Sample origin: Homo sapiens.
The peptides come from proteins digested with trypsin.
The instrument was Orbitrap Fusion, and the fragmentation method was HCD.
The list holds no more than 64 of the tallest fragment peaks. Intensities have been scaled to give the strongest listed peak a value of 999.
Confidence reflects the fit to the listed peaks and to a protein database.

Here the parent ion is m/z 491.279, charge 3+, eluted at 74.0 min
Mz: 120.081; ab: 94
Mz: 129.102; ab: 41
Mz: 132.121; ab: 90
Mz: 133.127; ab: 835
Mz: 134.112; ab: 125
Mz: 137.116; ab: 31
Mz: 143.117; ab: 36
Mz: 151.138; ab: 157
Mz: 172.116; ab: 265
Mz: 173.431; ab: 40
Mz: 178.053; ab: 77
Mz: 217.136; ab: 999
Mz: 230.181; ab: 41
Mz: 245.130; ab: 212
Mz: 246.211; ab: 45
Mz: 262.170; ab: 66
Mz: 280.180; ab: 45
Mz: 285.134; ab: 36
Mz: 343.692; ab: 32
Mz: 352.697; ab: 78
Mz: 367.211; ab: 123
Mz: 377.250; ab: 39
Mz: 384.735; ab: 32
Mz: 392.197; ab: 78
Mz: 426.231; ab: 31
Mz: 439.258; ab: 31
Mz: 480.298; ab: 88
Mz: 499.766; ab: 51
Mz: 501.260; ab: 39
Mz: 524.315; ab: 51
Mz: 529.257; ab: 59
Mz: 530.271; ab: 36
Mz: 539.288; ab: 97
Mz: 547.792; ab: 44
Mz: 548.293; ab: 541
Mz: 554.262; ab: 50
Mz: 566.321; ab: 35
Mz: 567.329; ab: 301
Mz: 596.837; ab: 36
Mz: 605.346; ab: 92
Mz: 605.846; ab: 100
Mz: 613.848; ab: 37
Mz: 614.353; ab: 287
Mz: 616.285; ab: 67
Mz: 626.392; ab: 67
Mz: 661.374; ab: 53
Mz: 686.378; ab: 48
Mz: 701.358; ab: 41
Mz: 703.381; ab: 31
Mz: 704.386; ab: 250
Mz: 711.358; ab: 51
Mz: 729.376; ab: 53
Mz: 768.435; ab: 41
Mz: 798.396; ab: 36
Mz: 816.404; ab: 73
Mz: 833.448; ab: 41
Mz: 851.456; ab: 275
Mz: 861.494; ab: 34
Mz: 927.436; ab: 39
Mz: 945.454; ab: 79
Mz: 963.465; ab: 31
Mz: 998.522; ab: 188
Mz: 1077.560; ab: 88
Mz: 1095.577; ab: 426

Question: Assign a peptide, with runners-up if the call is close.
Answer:
#1 MIK[+4.0251]PFFHSLSEK[+4.0251] (prob. 0.99)

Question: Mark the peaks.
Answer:
  151.138 y1
  280.180 y2
  367.211 y3
  480.298 y4
  567.329 y5
  704.386 y6
  352.697 y6++
  851.456 y7
  426.231 y7++
  998.522 y8
  499.766 y8++
  1095.577 y9
  548.293 y9++
  614.353 y10++
  245.130 b2
  377.250 b3
  768.435 b6
  133.127 y1-H2O
  134.112 y1-NH3
  262.170 y2-H2O
  686.378 y6-H2O
  343.692 y6-H2O++
  833.448 y7-H2O
  1077.560 y9-H2O
  539.288 y9-H2O++
  605.346 y10-H2O++
  605.846 y10-NH3++
  217.136 a2
  230.181 int(K[+4.0251]P)
  246.211 int(IK[+4.0251])
  285.134 int(FH)
  392.197 int(PFF)
  524.315 int(K[+4.0251]PFF)
  529.257 int(PFFH)
  616.285 int(PFFHS)
  729.376 int(PFFHSL)
  120.081 immonium F

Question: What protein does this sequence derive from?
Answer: Thioredoxin (TXN, P10599), residues 37 to 48.

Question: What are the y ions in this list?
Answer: y1, y2, y3, y4, y5, y6, y7, y8, y9 and y10.